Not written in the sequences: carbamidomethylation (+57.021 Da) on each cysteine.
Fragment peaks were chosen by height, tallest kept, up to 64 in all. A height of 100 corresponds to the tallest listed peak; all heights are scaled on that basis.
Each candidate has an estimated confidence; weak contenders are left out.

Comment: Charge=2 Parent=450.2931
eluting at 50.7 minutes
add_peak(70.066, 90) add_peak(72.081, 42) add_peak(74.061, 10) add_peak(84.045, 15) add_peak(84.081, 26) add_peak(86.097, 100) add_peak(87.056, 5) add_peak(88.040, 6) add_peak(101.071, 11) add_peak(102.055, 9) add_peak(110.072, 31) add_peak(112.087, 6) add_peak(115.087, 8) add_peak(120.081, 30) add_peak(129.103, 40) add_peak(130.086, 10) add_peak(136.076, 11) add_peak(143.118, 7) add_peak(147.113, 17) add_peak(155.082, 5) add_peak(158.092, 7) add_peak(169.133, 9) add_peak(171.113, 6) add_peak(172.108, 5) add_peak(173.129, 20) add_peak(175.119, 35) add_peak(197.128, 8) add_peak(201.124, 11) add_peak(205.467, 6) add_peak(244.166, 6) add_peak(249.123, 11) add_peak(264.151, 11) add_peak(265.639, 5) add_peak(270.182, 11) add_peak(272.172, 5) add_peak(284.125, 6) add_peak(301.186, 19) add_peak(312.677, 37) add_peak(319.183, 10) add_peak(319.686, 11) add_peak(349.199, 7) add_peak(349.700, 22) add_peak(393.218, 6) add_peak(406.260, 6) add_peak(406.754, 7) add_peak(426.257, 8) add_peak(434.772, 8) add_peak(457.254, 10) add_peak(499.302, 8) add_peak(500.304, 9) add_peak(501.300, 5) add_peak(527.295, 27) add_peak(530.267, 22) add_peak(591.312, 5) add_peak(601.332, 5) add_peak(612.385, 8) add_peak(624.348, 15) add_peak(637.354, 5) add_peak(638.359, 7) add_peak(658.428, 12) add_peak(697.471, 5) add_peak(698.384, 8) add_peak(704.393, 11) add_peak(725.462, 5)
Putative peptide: TARGLLLR 90%
Mods: none
Explained intensity: 20%
Bond coverage: 3 of 7
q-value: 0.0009
Protein match: Semaphorin-3B (SEMA3B, Q13214)
Protein positions: 625-632
Species: Homo sapiens
Order taken from the database: T1-L5
Marked peaks: 175.119 [y1 +R]; 499.302 [b5]; 612.385 [b6 +L]; 725.462 [b7 +L]; 158.092 [y1-NH3]; 155.082 [b2-H2O]; 74.061 [a1]; 697.471 [a7]; 86.097 [imm L/I]; 112.087 [imm R-NH3]

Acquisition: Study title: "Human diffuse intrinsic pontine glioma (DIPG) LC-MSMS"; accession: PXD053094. Sample from Homo sapiens. The sample: material: anti-Flag immunoprecipitate from whole-cell lysate; extract: Flag affinity pull-down, SDS-PAGE gel bands. Proteins were subjected to digestion with trypsin. Setup: Q Exactive HF, HCD.